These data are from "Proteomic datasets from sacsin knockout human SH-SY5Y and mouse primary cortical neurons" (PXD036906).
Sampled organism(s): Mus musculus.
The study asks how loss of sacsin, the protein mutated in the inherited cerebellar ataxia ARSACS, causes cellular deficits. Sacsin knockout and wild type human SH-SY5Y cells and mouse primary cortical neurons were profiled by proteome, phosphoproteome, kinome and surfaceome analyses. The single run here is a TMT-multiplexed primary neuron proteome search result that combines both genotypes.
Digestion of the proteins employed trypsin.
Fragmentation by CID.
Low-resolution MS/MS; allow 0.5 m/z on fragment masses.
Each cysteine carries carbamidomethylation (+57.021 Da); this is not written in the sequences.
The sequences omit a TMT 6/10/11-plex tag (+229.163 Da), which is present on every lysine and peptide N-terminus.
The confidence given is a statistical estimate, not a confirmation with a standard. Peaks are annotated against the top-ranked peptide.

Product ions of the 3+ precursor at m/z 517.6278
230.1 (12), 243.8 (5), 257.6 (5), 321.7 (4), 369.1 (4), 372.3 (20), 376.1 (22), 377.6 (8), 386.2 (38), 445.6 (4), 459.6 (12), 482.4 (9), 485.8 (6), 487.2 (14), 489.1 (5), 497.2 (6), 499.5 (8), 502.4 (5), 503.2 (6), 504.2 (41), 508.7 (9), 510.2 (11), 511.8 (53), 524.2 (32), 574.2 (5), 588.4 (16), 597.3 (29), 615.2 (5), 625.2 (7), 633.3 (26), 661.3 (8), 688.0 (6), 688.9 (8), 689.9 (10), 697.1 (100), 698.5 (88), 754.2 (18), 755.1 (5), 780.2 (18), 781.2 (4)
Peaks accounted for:
376.1	y1 +K
504.2	y2 +Q
633.3	y3 +E
780.2	y4 +F
257.6	b2++ +RQ
321.7	b3++ +Q
459.6	b5++ +EF
524.2	b6++ +E
588.4	b7++ +Q
487.2	y2-NH3
615.2	y3-H2O
510.2	y6-H2O++
574.2	y7-H2O++
497.2	b2-NH3
625.2	b3-NH3
377.6	b4-NH3++ or b4-H2O++
386.2	b1 or b4++
511.8	precursor-H2O+++
781.2	y4 13C
Potential peptides:
  RQQEFEQK (prob. 99%)
Elemental formula: C62[13C]8H113N17[15N]2O20
Monoisotopic mass: 1549.8618 Da
Intensity explained: 47%
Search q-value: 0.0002
Protein match: Guanine nucleotide-binding protein-like 3-like protein (Gnl3l, Q6PGG6)
Residues: 88-95
Species: Mus musculus
Measured neutral mass: 1549.862 Da